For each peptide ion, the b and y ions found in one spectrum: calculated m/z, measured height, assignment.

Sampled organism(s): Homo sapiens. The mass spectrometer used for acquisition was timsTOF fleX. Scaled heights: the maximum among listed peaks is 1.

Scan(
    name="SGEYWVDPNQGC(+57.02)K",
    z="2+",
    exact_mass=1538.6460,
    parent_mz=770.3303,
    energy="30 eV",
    masses=np.array([274.103, 364.165, 437.167, 492.223, 606.266, 623.246, 703.319, 722.314, 818.346, 837.341, 917.415, 934.394, 1048.437, 1103.494, 1176.496, 1233.517, 1266.557, 1393.548]),
    heights=np.array([0.614, 0.305, 0.284, 0.234, 0.204, 0.949, 0.770, 0.931, 1.000, 0.344, 0.404, 0.120, 0.171, 0.234, 0.180, 0.162, 0.066, 0.069]),
    ion=["b3", "y3", "b4", "y4", "y5", "b5", "y6", "b6", "y7", "b7", "y8", "b8", "b9", "y9", "b10", "b11", "y10", "b12"]
)

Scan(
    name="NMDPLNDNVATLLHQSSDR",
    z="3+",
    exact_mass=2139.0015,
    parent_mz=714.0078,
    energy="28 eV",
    masses=np.array([246.091, 361.118, 464.210, 571.254, 592.269, 670.849, 728.363, 729.327, 785.384, 841.926, 842.411, 890.453, 947.966, 955.496, 1127.580, 1548.748]),
    heights=np.array([0.276, 0.257, 0.202, 0.311, 0.148, 0.237, 0.292, 0.206, 0.416, 0.179, 0.167, 1.000, 0.202, 0.288, 0.222, 0.082]),
    ion=["b2", "b3", "y4", "b5", "y5", "y12(2+)", "y13(2+)", "y6", "y14(2+)", "y15(2+)", "y7", "y16(2+)", "y17(2+)", "y8", "y10", "b14"]
)

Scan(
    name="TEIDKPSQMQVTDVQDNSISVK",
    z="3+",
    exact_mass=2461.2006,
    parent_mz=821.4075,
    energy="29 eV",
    masses=np.array([246.181, 333.213, 344.182, 445.733, 450.227, 459.209, 533.329, 579.777, 587.304, 603.304, 629.311, 647.372, 652.838, 679.835, 684.356, 737.348, 762.399, 786.882, 846.417, 850.912, 890.458, 899.447, 908.425, 938.459, 965.447, 989.526, 1002.507, 1030.487, 1060.020, 1065.505, 1104.553, 1116.562, 1158.546, 1158.555, 1205.601, 1257.614, 1304.669, 1473.689, 1572.757]),
    heights=np.array([0.453, 0.535, 0.497, 0.421, 0.849, 0.340, 0.490, 1.000, 0.547, 0.428, 0.937, 0.610, 0.528, 0.447, 0.390, 0.987, 0.648, 0.107, 0.226, 0.352, 0.667, 0.447, 0.371, 0.484, 0.459, 0.258, 0.377, 0.314, 0.271, 0.434, 0.352, 0.566, 0.226, 0.453, 0.214, 0.132, 0.132, 0.057, 0.245]),
    ion=["y2", "y3", "b3", "y8(2+)", "b8(2+)", "b4", "y5", "b10(2+)", "b5", "y11(2+)", "b11(2+)", "y6", "y12(2+)", "b12(2+)", "b6", "b13(2+)", "y7", "b14(2+)", "y15(2+)", "b15(2+)", "y8", "b8", "b16(2+)", "y17(2+)", "b17(2+)", "y9", "y18(2+)", "b9", "y19(2+)", "b19(2+)", "y10", "y20(2+)", "b10", "b21(2+)", "y11", "b11", "y12", "b13", "b14"]
)

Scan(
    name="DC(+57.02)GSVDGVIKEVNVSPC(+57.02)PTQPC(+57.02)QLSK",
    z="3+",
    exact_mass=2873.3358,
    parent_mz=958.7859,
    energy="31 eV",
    masses=np.array([529.769, 634.214, 658.310, 691.235, 732.371, 736.856, 780.372, 903.388, 1058.530, 1071.993, 1264.564, 1315.613, 1321.106, 1402.645]),
    heights=np.array([0.911, 0.452, 0.959, 0.306, 0.242, 0.532, 0.750, 0.468, 0.161, 0.621, 1.000, 0.347, 0.573, 0.161]),
    ion=["y9(2+)", "b6", "y11(2+)", "b7", "y6", "b14(2+)", "b15(2+)", "b9", "y9", "b20(2+)", "b23(2+)", "y11", "b24(2+)", "y12"]
)